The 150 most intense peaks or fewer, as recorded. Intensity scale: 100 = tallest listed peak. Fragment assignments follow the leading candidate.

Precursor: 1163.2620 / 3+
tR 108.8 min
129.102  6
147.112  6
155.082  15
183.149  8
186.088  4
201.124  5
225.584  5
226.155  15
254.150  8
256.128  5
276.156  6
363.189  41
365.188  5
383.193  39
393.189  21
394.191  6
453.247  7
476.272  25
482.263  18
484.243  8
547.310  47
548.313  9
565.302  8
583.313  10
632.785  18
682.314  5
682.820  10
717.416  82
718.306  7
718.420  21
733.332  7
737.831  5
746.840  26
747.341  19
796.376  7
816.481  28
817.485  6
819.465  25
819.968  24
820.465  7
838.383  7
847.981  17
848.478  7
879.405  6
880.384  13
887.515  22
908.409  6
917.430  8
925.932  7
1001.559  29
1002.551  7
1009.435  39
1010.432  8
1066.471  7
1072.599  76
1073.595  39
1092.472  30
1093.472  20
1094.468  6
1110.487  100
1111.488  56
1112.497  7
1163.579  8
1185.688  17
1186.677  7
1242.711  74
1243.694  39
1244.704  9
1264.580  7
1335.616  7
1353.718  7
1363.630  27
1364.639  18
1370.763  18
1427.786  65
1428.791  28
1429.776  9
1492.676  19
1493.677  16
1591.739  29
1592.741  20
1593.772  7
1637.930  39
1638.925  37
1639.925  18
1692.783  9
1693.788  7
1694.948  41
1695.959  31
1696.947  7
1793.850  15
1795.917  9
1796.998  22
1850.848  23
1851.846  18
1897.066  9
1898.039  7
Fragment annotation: y1 at 147.112; y2 at 276.156; y3 at 363.189; y4 at 476.272; y5 at 547.310; y7 at 717.416; y8 at 816.481; y9 at 887.515; y10 at 1001.559; y11 at 1072.599; y12 at 1185.688; y13 at 1242.711; y14 at 1370.763; y15 at 1427.786; y17 at 1637.930; y17++ at 819.465; y18 at 1694.948; y18++ at 847.981; y20 at 1897.066; b3 at 256.128; b4 at 393.189; b7 at 733.332; b8 at 880.384; b9 at 1009.435; b10 at 1110.487; b12 at 1264.580; b12++ at 632.785; b13 at 1363.630; b13++ at 682.314; b14 at 1492.676; b14++ at 746.840; b15 at 1591.739; b15++ at 796.376; b16 at 1692.783; b17 at 1793.850; b18 at 1850.848; b18++ at 925.932; y1-H2O at 129.102; y14-NH3 at 1353.718; b10-H2O at 1092.472; b14-H2O++ at 737.831; b16-NH3++ at 838.383; b18-NH3++ at 917.430; internal PG at 155.082; internal GQ at 186.088; internal VT at 201.124; internal PGV at 254.150; internal PGVE at 383.193; internal PLGQG at 453.247; internal PGVEV at 482.263; internal PGVEVT at 583.313; internal PENFET at 718.306; b4 isotope at 394.191; y5 isotope at 548.313; y7 isotope at 718.420; b14++ isotope at 747.341; y8 isotope at 817.485; y17++ isotope at 819.968; y17++ 2nd isotope at 820.465; y18++ isotope at 848.478; b9 isotope at 1010.432; y11 isotope at 1073.595; b10-H2O isotope at 1093.472; b10-H2O 2nd isotope at 1094.468; b10 isotope at 1111.488; b10 2nd isotope at 1112.497; b13 isotope at 1364.639; y15 isotope at 1428.791; b14 isotope at 1493.677; b15 isotope at 1592.741; y17 isotope at 1638.925; y17 2nd isotope at 1639.925; b16 isotope at 1693.788; y18 isotope at 1695.959; b18 isotope at 1851.846
Match: TPGHPENFETPGVEVTTGPLGQGIANAVGLALSEK (confidence 99%)
Calculated mass: 3486.7631 Da; Error: +0.3 ppm; Intensity explained: 89%; Bonds covered: 27 of 34; Protein: transketolase (LOC101265735, A0A3Q7HEZ3)

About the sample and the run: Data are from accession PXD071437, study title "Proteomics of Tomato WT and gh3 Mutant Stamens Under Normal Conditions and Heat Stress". The sample comes from Solanum lycopersicum. The protease used was trypsin. Which instrument? Q Exactive.